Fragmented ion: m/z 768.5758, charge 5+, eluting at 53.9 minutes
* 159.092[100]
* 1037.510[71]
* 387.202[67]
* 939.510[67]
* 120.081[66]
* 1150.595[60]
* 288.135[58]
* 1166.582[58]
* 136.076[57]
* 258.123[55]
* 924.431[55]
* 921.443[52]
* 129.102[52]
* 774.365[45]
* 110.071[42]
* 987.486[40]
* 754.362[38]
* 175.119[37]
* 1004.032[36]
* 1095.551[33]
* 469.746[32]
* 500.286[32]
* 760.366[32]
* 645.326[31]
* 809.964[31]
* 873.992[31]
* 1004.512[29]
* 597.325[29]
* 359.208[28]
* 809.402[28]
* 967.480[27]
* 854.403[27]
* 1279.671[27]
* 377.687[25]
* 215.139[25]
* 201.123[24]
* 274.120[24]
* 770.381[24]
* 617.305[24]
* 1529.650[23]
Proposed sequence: KGVTAC(+57.02)HIALAAYLC(+57.02)GKPDVAIYDGSWFEWFHR [fairly confident]
Modified residues: carbamidomethylation on C6 and carbamidomethylation on C15 | Elemental formula: C178H256N46O46S2 | Mass error: -3.2 ppm | Bond coverage: 9 of 32 | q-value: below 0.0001 | Source protein: Thiosulfate sulfurtransferase (TST, P00586) | Location: 250-282 | Taxon: Bos taurus
Fragment assignments: H immonium at 110.071, F immonium at 120.081, Y immonium at 136.076, W immonium at 159.092, y1 at 175.119, b7^2 at 377.687, b9^2 at 469.746, b12^2 at 597.325, b6 at 617.305, y4 at 645.326, b7 at 754.362, y5 at 774.365, y6 at 921.443, y11 at 1529.650

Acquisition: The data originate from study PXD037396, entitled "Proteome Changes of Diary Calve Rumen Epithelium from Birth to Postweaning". Sample source (organism): Bos taurus. Sample conditions: strain: Holstein; material: rumen epithelium. The protease used was trypsin. Acquisition details: instrument Q Exactive HF, fragmentation HCD.